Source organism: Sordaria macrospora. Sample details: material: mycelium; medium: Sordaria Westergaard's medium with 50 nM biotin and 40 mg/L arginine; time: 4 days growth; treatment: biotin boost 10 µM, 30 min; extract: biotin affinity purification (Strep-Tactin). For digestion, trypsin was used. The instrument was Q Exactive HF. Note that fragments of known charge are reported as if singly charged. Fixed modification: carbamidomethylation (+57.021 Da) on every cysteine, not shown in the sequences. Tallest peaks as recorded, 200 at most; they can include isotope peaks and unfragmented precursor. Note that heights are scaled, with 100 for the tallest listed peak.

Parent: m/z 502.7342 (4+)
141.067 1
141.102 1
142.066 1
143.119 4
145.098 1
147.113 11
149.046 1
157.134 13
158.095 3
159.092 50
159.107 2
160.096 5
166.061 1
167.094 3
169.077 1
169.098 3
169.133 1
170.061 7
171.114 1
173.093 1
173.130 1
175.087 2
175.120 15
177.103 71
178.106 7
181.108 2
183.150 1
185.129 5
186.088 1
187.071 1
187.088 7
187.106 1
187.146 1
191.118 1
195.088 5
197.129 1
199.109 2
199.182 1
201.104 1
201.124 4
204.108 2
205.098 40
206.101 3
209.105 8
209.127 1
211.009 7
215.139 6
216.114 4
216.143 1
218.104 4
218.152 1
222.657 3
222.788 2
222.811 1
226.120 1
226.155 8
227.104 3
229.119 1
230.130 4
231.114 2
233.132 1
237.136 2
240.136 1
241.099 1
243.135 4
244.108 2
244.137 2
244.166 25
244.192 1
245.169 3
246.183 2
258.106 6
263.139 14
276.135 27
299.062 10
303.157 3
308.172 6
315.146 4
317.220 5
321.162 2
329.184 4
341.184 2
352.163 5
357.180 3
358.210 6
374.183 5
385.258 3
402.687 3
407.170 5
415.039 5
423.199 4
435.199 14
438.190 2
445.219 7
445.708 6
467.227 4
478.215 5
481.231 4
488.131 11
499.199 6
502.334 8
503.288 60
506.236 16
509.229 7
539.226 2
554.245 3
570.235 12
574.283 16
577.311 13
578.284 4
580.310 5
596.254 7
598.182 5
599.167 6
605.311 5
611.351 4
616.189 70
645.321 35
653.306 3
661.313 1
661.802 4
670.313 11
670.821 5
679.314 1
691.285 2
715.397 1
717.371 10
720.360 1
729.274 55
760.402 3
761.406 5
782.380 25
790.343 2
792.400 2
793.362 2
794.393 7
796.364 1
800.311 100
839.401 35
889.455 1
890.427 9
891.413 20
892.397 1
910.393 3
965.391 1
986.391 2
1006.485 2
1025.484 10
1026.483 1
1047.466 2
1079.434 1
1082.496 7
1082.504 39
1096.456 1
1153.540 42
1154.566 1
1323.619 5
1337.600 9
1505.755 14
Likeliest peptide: M(+15.99)DVHAVWAGWGHASENPK 0.95
Mods: oxidation on M1
Calculated mass: 2006.9057 Da
Precursor error: +1.0 ppm
Bonds covered: 13 of 17
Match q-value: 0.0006
From protein: Biotin carboxylase (SMACR_09567, A0A8S8ZG96)
Species: Sordaria macrospora
What each peak is: y1 +K at 147.11; y2 +P at 244.17; y3 +N at 358.21; y5 +SE at 574.28; y6 +A at 645.32; y7 +H at 782.38; y8 +G at 839.40; y9 +W at 1025.48; y10 +G at 1082.50; y11 +A at 1153.54; y12²⁺ +W at 670.31; b4 at 499.20; b5 +A at 570.24; y2-H2O at 226.16; y3-NH3 at 341.18; y12-H2O²⁺ at 661.31; y12-NH3²⁺ at 661.80; b4-CH4SO at 435.20; b4-H2O²⁺ at 241.10; b5-CH4SO at 506.24; int(VHA) at 308.17; int(WAG) at 315.15; int(DVH) at 352.16; int(DVHA) at 423.20; int(GWGH) at 438.19; W immonium at 159.09; W immonium iso1 at 160.10; y2 iso1 at 245.17; y12²⁺ iso1 at 670.82; y9 iso1 at 1026.48